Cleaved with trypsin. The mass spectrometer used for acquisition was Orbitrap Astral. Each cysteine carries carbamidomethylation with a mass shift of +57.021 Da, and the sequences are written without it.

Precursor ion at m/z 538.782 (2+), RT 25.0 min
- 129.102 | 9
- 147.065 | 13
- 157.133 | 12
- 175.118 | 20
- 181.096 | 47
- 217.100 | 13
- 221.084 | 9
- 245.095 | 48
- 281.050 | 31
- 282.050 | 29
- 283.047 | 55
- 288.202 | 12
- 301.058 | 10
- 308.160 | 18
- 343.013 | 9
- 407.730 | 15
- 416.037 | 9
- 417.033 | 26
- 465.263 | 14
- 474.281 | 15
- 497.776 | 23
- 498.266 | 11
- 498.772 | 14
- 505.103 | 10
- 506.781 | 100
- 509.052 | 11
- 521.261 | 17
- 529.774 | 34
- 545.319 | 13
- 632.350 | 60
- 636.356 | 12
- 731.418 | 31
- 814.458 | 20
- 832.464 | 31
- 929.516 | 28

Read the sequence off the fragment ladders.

The precursor ion at m/z 538.782 carries charge 2+, so its neutral mass is 1075.549 Da.

The y ladder begins at 19.018 (water plus a proton) and is read from the C-terminus:
y1 175.118: +156.100 = R
y2 288.202: +113.084 = L/I
y3 474.281: +186.079 = W
y4 545.319: +71.038 = A
y5 632.350: +87.031 = S
y6 731.418: +99.068 = V
y7 832.464: +101.046 = T
y8 929.516: +97.052 = P
MH+ minus the last y ion: 147.04 = M(+15.99)

The spectrum matches M(ox)PTVSAWLR, whose calculated mass is 1075.548 Da. Caveat: nothing in these steps tells L from I.

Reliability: firm
Ion assignments: 175.118 [y1]; 181.096 [b2-CH4SO]; 217.100 [a2]; 245.095 [b2]; 288.202 [y2]; 407.730 [y7-H2O^2]; 465.263 [y8^2]; 474.281 [y3]; 506.781 [precursor-CH4SO^2]; 529.774 [precursor-H2O^2]; 545.319 [y4]; 632.350 [y5]; 731.418 [y6]; 814.458 [y7-H2O]; 832.464 [y7]; 929.516 [y8]